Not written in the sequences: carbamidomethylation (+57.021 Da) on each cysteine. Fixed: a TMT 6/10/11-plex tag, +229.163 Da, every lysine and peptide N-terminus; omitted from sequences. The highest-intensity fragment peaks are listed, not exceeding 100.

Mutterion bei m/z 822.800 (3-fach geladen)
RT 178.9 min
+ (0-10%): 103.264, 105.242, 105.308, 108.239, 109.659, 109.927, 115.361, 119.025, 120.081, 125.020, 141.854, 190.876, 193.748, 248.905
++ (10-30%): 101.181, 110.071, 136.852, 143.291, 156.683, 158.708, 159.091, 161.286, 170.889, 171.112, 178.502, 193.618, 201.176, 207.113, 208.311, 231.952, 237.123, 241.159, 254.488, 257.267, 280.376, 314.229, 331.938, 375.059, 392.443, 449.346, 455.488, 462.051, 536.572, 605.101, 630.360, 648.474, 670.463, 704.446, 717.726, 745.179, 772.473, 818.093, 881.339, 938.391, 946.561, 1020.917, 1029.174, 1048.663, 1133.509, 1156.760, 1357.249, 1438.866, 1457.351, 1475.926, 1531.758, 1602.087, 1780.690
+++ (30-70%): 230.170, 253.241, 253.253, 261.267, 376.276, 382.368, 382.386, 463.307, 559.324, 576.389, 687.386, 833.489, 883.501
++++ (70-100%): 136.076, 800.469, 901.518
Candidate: ITDAGLTYASQVAIEQLSK (0.99)
Modifications: only the fixed ones | Elemental formula: C104[13C]8H186N24[15N]2O35 | Share of listed intensity explained: 40% | Backbone bonds with an ion: 11 of 18 | Species: Mytilus galloprovincialis | Observed mass: 2465.378 Da | Order not shown by the fragments: I1-D3, Y8-A13
Peaks accounted for:
* 376.276 = y1+
* 463.307 = y2+
* 576.389 = y3+
* 704.446 = y4+
* 833.489 = y5+
* 946.561 = y6+
* 559.324 = b3+
* 630.360 = b4+
* 687.386 = b5+
* 800.469 = b6+
* 901.518 = b7+
* 883.501 = b7-H2O+
* 772.473 = a6+
* 136.076 = imm Y
* 230.170 = cleaved tag

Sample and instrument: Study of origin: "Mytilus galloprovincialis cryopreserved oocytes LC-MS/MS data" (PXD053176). Derived from Mytilus galloprovincialis. The sample: material: oocytes; multiplexed conditions: seawater control, DMSO 1.5 M, ethylene glycol 1.5 M, each cryoprotectant with flash freezing or monitored slow freezing; fraction: 5. Digestion of the proteins employed trypsin. The instrument in this experiment was LTQ Orbitrap Elite.